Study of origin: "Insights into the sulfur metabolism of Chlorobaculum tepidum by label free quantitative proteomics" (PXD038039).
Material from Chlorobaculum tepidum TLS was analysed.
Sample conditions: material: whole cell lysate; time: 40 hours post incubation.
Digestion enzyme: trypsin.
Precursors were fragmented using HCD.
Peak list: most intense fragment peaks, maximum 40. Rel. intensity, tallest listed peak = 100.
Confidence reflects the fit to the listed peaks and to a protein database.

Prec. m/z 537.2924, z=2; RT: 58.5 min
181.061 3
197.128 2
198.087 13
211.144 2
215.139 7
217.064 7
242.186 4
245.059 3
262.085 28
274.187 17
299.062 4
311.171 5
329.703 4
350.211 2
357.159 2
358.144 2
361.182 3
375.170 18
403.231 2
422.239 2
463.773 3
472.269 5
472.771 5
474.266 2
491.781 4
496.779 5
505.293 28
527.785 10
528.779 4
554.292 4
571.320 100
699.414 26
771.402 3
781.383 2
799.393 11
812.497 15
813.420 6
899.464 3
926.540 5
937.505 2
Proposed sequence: M(+15.99)NLKPLADR (99%)
Modifications: oxidation on M1 | Molecular formula: C45H80N14O14S | Precursor error: +0.3 ppm | Backbone bonds with an ion: 7 of 8 | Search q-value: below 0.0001 | From protein: Co-chaperonin GroES (groES, Q8KF03)
Ion assignments:
* 361.182 = y3
* 474.266 = y4
* 571.320 = y5
* 699.414 = y6
* 350.211 = y6²⁺
* 812.497 = y7
* 926.540 = y8
* 463.773 = y8²⁺
* 262.085 = b2
* 375.170 = b3
* 899.464 = b8
* 554.292 = y5-NH3
* 198.087 = b2-CH4SO
* 245.059 = b2-NH3
* 311.171 = b3-CH4SO
* 357.159 = b3-H2O
* 358.144 = b3-NH3
* 505.293 = precursor-CH4SO²⁺
* 528.779 = precursor-NH3²⁺
* 211.144 = internal-PL
* 242.186 = internal-LK